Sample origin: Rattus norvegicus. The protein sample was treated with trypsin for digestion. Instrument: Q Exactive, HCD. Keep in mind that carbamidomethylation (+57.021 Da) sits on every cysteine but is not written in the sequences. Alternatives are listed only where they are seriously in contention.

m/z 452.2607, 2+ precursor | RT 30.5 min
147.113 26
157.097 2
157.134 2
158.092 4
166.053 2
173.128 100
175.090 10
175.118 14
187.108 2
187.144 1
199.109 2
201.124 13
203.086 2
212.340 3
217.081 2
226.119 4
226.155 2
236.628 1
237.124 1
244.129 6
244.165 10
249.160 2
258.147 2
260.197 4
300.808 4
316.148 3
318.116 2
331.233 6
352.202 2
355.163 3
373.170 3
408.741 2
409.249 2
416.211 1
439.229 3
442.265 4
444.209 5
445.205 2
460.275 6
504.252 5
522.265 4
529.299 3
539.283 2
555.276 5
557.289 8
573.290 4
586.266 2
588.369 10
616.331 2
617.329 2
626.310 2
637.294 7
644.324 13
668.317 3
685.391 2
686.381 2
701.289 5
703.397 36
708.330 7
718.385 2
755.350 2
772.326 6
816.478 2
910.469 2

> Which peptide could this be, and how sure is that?
SLDKEAIK 99%

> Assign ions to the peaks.
- 147.113: y1
- 173.128: a2
- 201.124: b2
- 244.129: int. DK
- 260.197: y2
- 316.148: b3
- 331.233: y3
- 352.202: y6^2+
- 355.163: int. DKE-18
- 373.170: int. DKE
- 408.741: y7^2+
- 442.265: y4-18
- 444.209: int. DKEA
- 460.275: y4
- 555.276: b5-18
- 573.290: b5
- 588.369: y5
- 616.331: a6
- 626.310: b6-18
- 644.324: b6
- 685.391: y6-18
- 703.397: y6
- 816.478: y7

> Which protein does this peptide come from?
Alpha-1-inhibitor 3 (A1i3, P14046), residues 1172 to 1179 (not unique: other genes encoding it, 4).